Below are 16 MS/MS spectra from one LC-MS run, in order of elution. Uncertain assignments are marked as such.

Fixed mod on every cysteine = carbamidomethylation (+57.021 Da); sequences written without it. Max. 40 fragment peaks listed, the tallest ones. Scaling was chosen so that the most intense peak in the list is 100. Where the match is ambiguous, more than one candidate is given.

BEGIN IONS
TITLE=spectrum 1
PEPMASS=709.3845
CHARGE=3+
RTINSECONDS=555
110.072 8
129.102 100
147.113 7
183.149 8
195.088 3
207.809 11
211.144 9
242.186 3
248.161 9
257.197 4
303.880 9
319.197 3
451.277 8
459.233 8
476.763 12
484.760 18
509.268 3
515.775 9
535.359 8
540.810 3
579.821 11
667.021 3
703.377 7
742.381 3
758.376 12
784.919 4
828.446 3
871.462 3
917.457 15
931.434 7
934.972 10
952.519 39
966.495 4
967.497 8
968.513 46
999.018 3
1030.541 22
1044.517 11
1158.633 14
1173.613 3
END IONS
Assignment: KKGHHEAEIKPLAQSH[Oxidation]ATK
Match confidence: 0.35
Other contenders: KKGHHEAELKPLAQSH[Oxidation]ATK [0.35]
The sequence fits with Ile and with Leu.
Fragment annotation (first sequence): 129.102 (b2²⁺); 968.513 (y9); 1030.541 (b9); 484.760 (y9²⁺); 917.457 (b8); 1158.633 (b10); 758.376 (y7); 579.821 (b10²⁺); 248.161 (y2); 515.775 (b9²⁺); 211.144 (int. PL); 459.233 (b8²⁺); 183.149 (int. PL-CO); 110.072 (imm H); 451.277 (b4); 147.113 (y1); 703.377 (precursor-H2O³⁺); 257.197 (b2); 242.186 (int. IK); 319.197 (y3); 871.462 (y8); 195.088 (int. GH)

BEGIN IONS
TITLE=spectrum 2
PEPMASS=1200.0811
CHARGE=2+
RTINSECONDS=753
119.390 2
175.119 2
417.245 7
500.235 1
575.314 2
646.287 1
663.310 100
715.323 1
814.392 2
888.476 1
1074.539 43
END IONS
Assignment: AQHELEEAEERADIAESQVNK with an M+3 precursor
Match confidence: 0.60
Fragment annotation: 1074.539 (y10); 575.314 (y5); 888.476 (y8)

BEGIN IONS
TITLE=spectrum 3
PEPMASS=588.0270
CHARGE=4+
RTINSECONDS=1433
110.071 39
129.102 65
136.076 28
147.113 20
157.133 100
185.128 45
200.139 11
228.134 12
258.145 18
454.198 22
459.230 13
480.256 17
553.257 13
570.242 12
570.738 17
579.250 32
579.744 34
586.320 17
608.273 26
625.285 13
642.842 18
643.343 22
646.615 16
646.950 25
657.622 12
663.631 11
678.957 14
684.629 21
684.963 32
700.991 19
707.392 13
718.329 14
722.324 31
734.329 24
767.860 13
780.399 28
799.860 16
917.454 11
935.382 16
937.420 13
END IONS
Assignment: ALLN[Deamidated]NSHYYHM[Oxidation]AHGKDFASR
Match confidence: 0.45
Other contenders: ALLNN[Deamidated]SHYYHM[Oxidation]AHGKDFASR [0.40]
The fragments leave the site open.
Protein's organism: Homo sapiens
Fragment annotation (first sequence): 157.133 (a2); 185.128 (b2); 110.071 (imm H); 684.963 (y17³⁺ isotope); 722.324 (y18³⁺); 780.399 (y7); 136.076 (imm Y); 608.273 (y15³⁺); 684.629 (y17³⁺); 480.256 (y4); 799.860 (y13²⁺); 718.329 (y12²⁺); 459.230 (y8²⁺); 767.860 (y13-CH4SO²⁺); 917.454 (y8)

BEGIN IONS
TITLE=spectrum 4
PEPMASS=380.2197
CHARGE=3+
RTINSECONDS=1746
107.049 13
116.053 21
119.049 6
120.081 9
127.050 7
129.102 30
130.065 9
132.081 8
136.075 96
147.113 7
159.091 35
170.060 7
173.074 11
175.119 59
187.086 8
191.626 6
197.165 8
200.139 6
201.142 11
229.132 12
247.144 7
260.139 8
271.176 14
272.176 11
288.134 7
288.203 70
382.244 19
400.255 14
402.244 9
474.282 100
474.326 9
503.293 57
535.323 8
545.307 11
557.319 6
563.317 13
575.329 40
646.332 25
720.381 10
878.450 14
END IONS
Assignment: KLGTYTWIR with an M+1 precursor
Match confidence: 0.99
Monoisotopic mass: 1136.6342 Da
Intensity explained: 66%
Bond coverage: 5 of 8
Protein's organism: Homo sapiens
Fragment annotation: 474.282 (y3); 136.075 (imm Y); 288.203 (y2); 175.119 (y1); 575.329 (y4); 159.091 (imm W); 382.244 (b4-H2O); 878.450 (y7-H2O); 271.176 (y2-NH3); 400.255 (b4); 563.317 (b5); 229.132 (y3-NH3²⁺); 545.307 (b5-H2O); 720.381 (y5-H2O); 535.323 (a5); 260.139 (int. TW-CO); 288.134 (int. TW); 191.626 (b4-H2O²⁺); 557.319 (y4-H2O)

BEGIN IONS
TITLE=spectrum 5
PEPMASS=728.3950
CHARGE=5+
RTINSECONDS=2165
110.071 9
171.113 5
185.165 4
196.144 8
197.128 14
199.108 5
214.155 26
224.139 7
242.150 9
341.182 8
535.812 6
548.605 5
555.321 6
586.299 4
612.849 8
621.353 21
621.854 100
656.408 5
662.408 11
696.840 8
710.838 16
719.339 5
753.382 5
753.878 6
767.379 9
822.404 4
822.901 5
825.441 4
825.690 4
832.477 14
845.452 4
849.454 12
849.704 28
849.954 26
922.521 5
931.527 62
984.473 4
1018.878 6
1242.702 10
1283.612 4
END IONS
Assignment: QLPTAAPDKTEVTGDHIPTPQDLPQRKPSLVASK with an M+2 precursor
Match confidence: 0.60
Fragment annotation: 931.527 (y17²⁺); 214.155 (a2); 621.353 (y17³⁺); 832.477 (y15²⁺); 662.408 (y12²⁺); 110.071 (imm H); 242.150 (b2); 341.182 (int. PDK); 224.139 (b2-H2O); 753.878 (b15-H2O²⁺); 555.321 (y15³⁺); 1018.878 (y28³⁺); 199.108 (int. PT); 171.113 (int. VA); 922.521 (y17-H2O²⁺); 822.901 (b16-NH3²⁺); 822.404 (b16-H2O²⁺)

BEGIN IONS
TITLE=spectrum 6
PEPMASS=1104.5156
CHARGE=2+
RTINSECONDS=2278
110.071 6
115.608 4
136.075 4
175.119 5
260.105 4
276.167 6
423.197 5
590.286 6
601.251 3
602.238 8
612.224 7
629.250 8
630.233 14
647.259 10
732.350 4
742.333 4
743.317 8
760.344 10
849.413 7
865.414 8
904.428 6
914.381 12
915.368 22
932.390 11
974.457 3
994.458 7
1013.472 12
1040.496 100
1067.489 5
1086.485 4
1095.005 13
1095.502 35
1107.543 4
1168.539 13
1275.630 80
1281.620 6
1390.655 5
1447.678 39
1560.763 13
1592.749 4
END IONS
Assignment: QMYSHIGDPALEFQGQETR with an M+1 precursor
Match confidence: 0.99
Monoisotopic mass: 2206.0113 Da
Intensity explained: 67%
Bond coverage: 12 of 18
Protein's organism: Homo sapiens
Fragment annotation: 1275.630 (y11); 1447.678 (y13); 1095.502 (precursor-NH3²⁺); 915.368 (b8-NH3); 630.233 (b5-NH3); 1095.005 (precursor-H2O²⁺); 1560.763 (y14); 914.381 (b8-H2O); 932.390 (b8); 760.344 (b6); 647.259 (b5); 865.414 (y7); 743.317 (b6-NH3); 629.250 (b5-H2O); 994.458 (y8); 849.413 (y15²⁺); 590.286 (y5); 110.071 (imm H); 276.167 (y2); 1390.655 (y12); 175.119 (y1); 423.197 (int. HIGD); 1107.543 (y9); 742.333 (b6-H2O); 732.350 (a6); 260.105 (b2); 136.075 (imm Y); 974.457 (y17²⁺)

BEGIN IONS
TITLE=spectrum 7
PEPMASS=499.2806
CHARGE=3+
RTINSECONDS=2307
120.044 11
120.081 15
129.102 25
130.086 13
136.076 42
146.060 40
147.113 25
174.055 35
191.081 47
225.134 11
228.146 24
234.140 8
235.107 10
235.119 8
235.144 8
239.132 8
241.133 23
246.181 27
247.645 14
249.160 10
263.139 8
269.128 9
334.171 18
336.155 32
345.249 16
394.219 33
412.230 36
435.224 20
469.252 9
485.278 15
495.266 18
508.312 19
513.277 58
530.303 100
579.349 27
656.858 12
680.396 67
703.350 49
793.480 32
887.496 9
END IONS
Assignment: RAPSTW[Trp->Kynurenin]LTAYVVK
Match confidence: 0.90
Monoisotopic mass: 1494.8195 Da
Precursor mass error: +0.3 ppm
Intensity explained: 60%
Bond coverage: 10 of 12
Protein's organism: Homo sapiens
Fragment annotation: 680.396 (y6); 513.277 (b5); 703.350 (b6); 136.076 (imm Y); 412.230 (b4); 394.219 (b4-H2O); 336.155 (int. TAY); 793.480 (y7); 246.181 (y2); 579.349 (y5); 147.113 (y1); 129.102 (y1-H2O); 228.146 (b2); 435.224 (int. TAYV); 508.312 (y4); 495.266 (b5-H2O); 345.249 (y3); 130.086 (y1-NH3); 235.107 (int. AY); 235.144 (int. YV-CO); 263.139 (int. YV)

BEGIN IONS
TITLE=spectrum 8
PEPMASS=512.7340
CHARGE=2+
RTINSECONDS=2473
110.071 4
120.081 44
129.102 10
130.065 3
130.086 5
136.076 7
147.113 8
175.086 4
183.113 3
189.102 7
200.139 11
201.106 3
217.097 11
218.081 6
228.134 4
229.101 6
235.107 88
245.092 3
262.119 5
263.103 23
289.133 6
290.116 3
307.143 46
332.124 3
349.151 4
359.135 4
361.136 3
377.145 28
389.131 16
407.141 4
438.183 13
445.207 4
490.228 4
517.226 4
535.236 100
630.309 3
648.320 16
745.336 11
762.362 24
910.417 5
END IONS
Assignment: N[Deamidated]FNLPMCK
Match confidence: 0.95
Monoisotopic mass: 1023.4518 Da
Precursor mass error: +1.6 ppm
Intensity explained: 88%
Bond coverage: 6 of 7
Protein's organism: Homo sapiens
Fragment annotation: 535.236 (y4); 235.107 (a2); 307.143 (y2); 120.081 (imm F); 377.145 (b3); 762.362 (y6); 263.103 (b2); 389.131 (int. PMC); 648.320 (y5); 438.183 (y3); 200.139 (int. NL-CO); 745.336 (y6-NH3); 129.102 (y1-H2O); 147.113 (y1); 229.101 (int. PM); 289.133 (y2-H2O); 262.119 (int. FN); 130.086 (y1-NH3); 517.226 (y4-H2O); 228.134 (int. NL); 359.135 (b3-H2O); 490.228 (b4); 349.151 (a3); 245.092 (b2-H2O); 201.106 (int. PM-CO); 290.116 (y2-NH3)

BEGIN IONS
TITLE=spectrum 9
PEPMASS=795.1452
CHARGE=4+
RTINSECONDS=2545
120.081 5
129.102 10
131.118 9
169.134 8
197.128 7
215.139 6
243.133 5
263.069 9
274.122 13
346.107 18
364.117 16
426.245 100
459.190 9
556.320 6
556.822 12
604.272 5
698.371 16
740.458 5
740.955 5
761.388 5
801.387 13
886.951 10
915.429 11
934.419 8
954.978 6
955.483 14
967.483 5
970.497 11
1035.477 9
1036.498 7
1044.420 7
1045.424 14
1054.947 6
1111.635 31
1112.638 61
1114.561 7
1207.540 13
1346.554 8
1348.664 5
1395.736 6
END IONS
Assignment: ICAENKYGVGDPVFTEPAIAKNPYDPPGR with an M+2 precursor
Match confidence: 0.90
Monoisotopic mass: 3174.5444 Da
Intensity explained: 38%
Bond coverage: 8 of 28
Protein's organism: Homo sapiens
Fragment annotation: 426.245 (y4); 698.371 (y13²⁺); 1207.540 (b11); 274.122 (b2); 801.387 (y7); 915.429 (y8); 886.951 (y16²⁺); 1114.561 (y10); 1395.736 (y13); 120.081 (imm F); 604.272 (b11²⁺)

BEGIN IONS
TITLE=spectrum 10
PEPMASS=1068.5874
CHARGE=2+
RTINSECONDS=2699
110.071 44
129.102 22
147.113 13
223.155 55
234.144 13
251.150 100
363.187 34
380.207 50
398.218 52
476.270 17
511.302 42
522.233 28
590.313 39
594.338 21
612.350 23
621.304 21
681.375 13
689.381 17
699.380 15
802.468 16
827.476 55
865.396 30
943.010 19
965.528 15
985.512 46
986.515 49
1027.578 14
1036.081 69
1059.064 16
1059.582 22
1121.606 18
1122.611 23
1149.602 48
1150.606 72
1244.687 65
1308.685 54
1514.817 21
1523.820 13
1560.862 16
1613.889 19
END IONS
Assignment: HLFLTSKPM[Oxidation]VYLVNLSEK with an M+1 precursor
Match confidence: 0.95
Monoisotopic mass: 2134.1496 Da
Intensity explained: 70%
Bond coverage: 13 of 17
Protein's organism: Homo sapiens
Fragment annotation: 251.150 (b2); 1036.081 (precursor-CH4SO²⁺); 1244.687 (y11-CH4SO); 223.155 (a2); 827.476 (b7); 1308.685 (y11); 398.218 (b3); 380.207 (b3-H2O); 986.515 (b17-NH3²⁺); 110.071 (imm H); 511.302 (b4); 590.313 (y5); 363.187 (y3); 612.350 (b5); 129.102 (y1-H2O); 594.338 (b5-H2O); 943.010 (y16²⁺); 689.381 (y6); 476.270 (y4); 1560.862 (y14-CH4SO); 802.468 (y7); 699.380 (b6); 965.528 (y8); 147.113 (y1); 681.375 (b6-H2O); 1523.820 (y13)

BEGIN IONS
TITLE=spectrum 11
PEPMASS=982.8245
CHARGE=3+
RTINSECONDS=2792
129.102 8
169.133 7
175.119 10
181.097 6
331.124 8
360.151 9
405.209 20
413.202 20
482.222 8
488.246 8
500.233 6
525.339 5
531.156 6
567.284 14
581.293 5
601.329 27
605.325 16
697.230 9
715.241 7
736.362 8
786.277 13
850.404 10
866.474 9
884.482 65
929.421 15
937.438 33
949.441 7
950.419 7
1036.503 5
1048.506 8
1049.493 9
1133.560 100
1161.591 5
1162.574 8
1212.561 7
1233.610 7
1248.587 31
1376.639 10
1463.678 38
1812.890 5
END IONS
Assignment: SSNAKLPSVPTVDSVSQDPVSNMSITER with an M+1 precursor
Match confidence: 0.99
Monoisotopic mass: 2944.4448 Da
Intensity explained: 75%
Bond coverage: 15 of 27
Protein's organism: Homo sapiens
Fragment annotation: 1133.560 (y10); 884.482 (b9); 1463.678 (y13); 937.438 (y8); 1248.587 (y11); 601.329 (b6); 405.209 (y3); 413.202 (int. PTVD); 605.325 (y5); 567.284 (y10²⁺); 850.404 (y7); 1376.639 (y12); 175.119 (y1); 360.151 (b4); 866.474 (b9-H2O); 736.362 (y6); 488.246 (b5); 331.124 (int. SQD); 500.233 (int. PTVDS); 1812.890 (b18); 1036.503 (y9)

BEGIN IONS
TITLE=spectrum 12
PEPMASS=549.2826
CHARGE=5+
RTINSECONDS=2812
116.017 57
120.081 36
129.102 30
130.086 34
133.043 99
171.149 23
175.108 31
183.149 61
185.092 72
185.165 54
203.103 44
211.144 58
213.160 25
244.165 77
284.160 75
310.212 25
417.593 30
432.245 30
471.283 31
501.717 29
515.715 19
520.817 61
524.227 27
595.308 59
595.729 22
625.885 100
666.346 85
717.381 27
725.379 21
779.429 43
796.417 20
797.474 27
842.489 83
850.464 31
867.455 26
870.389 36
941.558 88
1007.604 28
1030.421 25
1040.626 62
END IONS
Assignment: TTVPCVTHAGFCCPLVVTMRPIPK with an M+1 precursor
Match confidence: 0.90
Monoisotopic mass: 2740.3685 Da
Intensity explained: 65%
Bond coverage: 6 of 23
Protein's organism: Homo sapiens
Fragment annotation: 625.885 (y11²⁺); 133.043 (imm C(cam)); 941.558 (y8); 842.489 (y7); 244.165 (y2); 284.160 (b3-H2O); 185.092 (b2-H2O); 1040.626 (y9); 520.817 (y9²⁺); 183.149 (int. PL-CO); 211.144 (int. PL); 185.165 (int. LV-CO); 203.103 (b2); 120.081 (imm F); 130.086 (y1-NH3); 175.108 (a2); 471.283 (y8²⁺); 417.593 (y11³⁺); 129.102 (y1-H2O); 213.160 (int. LV); 310.212 (int. PLV)

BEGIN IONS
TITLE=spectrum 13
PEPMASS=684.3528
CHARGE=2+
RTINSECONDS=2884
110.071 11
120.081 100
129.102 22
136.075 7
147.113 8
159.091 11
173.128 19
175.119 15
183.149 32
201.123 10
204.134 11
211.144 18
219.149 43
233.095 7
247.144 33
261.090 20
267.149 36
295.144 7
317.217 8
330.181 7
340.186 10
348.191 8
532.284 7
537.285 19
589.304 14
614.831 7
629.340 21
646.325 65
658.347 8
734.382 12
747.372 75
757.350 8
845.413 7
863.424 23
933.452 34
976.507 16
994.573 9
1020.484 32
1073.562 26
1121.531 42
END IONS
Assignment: FFPLESW[Oxidation]QIGK
Match confidence: 0.70
Fragment annotation: 120.081 (imm F); 267.149 (a2); 1073.562 (y9); 863.424 (y7); 129.102 (y1-H2O); 537.285 (y9²⁺); 976.507 (y8); 734.382 (y6); 159.091 (imm W); 204.134 (y2); 340.186 (int. PLE); 147.113 (y1); 317.217 (y3); 757.350 (int. PLESW[Oxidation]Q); 295.144 (b2); 845.413 (y7-H2O)

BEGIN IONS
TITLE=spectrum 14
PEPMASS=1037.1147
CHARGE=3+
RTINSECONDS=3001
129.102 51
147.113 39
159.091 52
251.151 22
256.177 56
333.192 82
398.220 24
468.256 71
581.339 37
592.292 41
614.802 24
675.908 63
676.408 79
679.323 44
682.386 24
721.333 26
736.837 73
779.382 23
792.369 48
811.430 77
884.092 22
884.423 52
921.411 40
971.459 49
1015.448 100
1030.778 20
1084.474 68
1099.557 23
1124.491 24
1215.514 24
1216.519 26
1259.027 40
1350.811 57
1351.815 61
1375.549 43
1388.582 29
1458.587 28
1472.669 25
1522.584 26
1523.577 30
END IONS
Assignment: RVPDITECKEEDIM[Oxidation]CMYEAEMQWK with an M+2 precursor
Match confidence: 0.99
Monoisotopic mass: 3106.3214 Da
Intensity explained: 66%
Bond coverage: 20 of 23
Protein's organism: Homo sapiens
Fragment annotation: 333.192 (y2); 811.430 (b7); 736.837 (b12²⁺); 468.256 (b4); 1084.474 (y8); 256.177 (b2); 159.091 (imm W); 129.102 (y1-H2O); 971.459 (b8); 792.369 (y6); 679.323 (b11²⁺); 1375.549 (y10); 592.292 (y4); 921.411 (y7); 147.113 (y1); 581.339 (b5); 1523.577 (y11 isotope); 1458.587 (y11-CH4SO); 1522.584 (y11); 721.333 (y5); 1216.519 (y9 isotope); 1472.669 (b12); 682.386 (b6); 1215.514 (y9); 614.802 (b10²⁺); 1099.557 (b9); 1030.778 (precursor-NH3³⁺)

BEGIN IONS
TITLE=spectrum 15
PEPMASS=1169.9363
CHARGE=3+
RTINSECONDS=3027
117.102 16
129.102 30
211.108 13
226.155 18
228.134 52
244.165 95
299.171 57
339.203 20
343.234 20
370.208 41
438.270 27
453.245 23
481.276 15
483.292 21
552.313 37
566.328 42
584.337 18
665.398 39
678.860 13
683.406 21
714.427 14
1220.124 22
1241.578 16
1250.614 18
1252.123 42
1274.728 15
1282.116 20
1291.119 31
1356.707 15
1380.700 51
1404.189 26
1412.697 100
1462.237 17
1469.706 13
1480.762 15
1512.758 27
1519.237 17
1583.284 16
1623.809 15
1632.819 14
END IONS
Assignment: VQAALTVPSHPYGITLLNCDGHSM[Oxidation]TLGWKVPK with an M+1 precursor
Match confidence: 0.85
Monoisotopic mass: 3505.7850 Da
Intensity explained: 73%
Bond coverage: 11 of 31
Protein's organism: Homo sapiens
Fragment annotation: 1412.697 (y25²⁺); 244.165 (y2); 299.171 (b3); 228.134 (b2); 1380.700 (y25-CH4SO²⁺); 1252.123 (y22²⁺); 566.328 (b6-H2O); 370.208 (b4); 665.398 (b7-H2O); 129.102 (y1-H2O); 1512.758 (y27²⁺); 1404.189 (y25-NH3²⁺); 1220.124 (y22-CH4SO²⁺); 483.292 (b5); 683.406 (b7); 343.234 (y3); 226.155 (y2-H2O); 584.337 (b6); 1462.237 (y26²⁺); 1356.707 (y12); 1480.762 (y27-CH4SO²⁺); 1623.809 (b30-NH3²⁺); 714.427 (y6); 678.860 (y12²⁺); 211.108 (b2-NH3)

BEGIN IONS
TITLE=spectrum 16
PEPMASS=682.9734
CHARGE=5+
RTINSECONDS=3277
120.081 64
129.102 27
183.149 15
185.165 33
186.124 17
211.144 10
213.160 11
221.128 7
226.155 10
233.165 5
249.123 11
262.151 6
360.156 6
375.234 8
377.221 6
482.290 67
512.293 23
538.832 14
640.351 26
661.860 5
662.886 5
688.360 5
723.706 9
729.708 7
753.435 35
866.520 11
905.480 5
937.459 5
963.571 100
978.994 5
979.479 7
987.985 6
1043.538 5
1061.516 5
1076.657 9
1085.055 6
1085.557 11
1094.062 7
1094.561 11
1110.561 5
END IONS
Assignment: VLGKPKPEEMNVKMLDFETFLPILQHISR with an M+1 precursor
Match confidence: 0.90
Monoisotopic mass: 3408.8302 Da
Intensity explained: 87%
Bond coverage: 13 of 28
Protein's organism: Homo sapiens
Fragment annotation: 963.571 (y8); 482.290 (y8²⁺); 120.081 (imm F); 753.435 (y6); 185.165 (a2); 640.351 (y5); 512.293 (y4); 186.124 (int. GK); 183.149 (int. LP-CO); 538.832 (y9²⁺); 249.123 (int. TF); 866.520 (y7); 1085.557 (b19-NH3²⁺); 1094.561 (b19²⁺ isotope); 213.160 (b2); 226.155 (int. KP); 211.144 (int. LP); 1076.657 (y9); 375.234 (y3); 1094.062 (b19²⁺); 221.128 (int. TF-CO); 729.708 (b19³⁺); 377.221 (y6²⁺); 262.151 (y2); 1085.055 (b19-H2O²⁺); 360.156 (int. MLD); 662.886 (y11²⁺); 905.480 (b16²⁺); 1043.538 (b18²⁺); 661.860 (b12²⁺)

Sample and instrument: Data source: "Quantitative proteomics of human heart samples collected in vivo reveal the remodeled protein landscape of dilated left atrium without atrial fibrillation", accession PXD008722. The sample was obtained from Homo sapiens. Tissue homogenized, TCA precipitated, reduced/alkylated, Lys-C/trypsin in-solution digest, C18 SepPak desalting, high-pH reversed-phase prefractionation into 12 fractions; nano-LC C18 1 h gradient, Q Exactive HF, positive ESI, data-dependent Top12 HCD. Experimental condition: material: right atrium biopsy; clinical group: mitral valve regurgitation; fraction: 6. Digested with trypsin. Method used for fragmentation: HCD.